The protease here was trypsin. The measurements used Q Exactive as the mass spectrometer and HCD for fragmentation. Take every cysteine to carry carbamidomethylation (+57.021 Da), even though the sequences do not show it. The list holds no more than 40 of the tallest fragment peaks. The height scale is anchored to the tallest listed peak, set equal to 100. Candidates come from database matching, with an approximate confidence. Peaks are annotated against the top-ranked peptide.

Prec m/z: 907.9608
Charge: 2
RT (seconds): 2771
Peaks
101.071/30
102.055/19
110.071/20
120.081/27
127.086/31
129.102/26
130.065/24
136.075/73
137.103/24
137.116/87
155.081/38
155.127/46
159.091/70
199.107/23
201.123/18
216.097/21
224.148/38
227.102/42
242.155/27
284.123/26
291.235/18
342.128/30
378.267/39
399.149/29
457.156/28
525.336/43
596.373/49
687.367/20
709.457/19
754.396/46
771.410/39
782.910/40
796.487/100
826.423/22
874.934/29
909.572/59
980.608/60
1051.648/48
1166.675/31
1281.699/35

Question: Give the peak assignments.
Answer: y1 +K(+8) (155.127); y2 +K(+8) (291.235); y3 +S (378.267); y4 +F (525.336); y5 +A (596.373); y6 +L (709.457); y7 +S (796.487); y8 +I (909.572); y9 +A (980.608); y10 +A (1051.648); y11 +D (1166.675); y12 +D (1281.699); y14²⁺ +PE (754.396); y15²⁺ +G (782.910); y16²⁺ +S (826.423); y1-H2O (137.116); GP-CO internal (127.086); GP internal (155.081); PE-CO internal (199.107); IS internal (201.123); SK(+8) internal (224.148); PE internal (227.102); GPE internal (284.123); PED internal (342.128); GPED internal (399.149); PEDD internal (457.156); imm. E (102.055); imm. F (120.081); imm. Y (136.075)

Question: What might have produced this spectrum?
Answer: YSGPEDDAAISLAFSK(+8)K(+8)
Reliability: very strong